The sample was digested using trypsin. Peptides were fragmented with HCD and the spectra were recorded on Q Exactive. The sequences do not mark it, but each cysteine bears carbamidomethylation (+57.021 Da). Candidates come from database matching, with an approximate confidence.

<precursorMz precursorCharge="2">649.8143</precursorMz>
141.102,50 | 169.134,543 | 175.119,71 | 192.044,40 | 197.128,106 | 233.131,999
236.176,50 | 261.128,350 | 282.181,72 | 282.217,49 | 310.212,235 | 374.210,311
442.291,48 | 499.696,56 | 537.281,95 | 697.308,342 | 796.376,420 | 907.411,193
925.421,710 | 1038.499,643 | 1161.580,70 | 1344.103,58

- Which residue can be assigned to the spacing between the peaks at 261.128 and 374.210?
  The observed gap, 113.082, agrees with the residue mass of leucine or isoleucine (L/I), 113.084.

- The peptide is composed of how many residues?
  The peptide has 10 residues.

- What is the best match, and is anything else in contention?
  M(ox)LLEVCQFSR
Reliability: firm

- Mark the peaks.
  175.119: y1, 197.128: b2-CH4SO, 233.131: a2, 261.128: b2, 310.212: b3-CH4SO, 374.210: b3, 537.281: y4, 697.308: y5, 796.376: y6, 907.411: y7-H2O, 925.421: y7, 1038.499: y8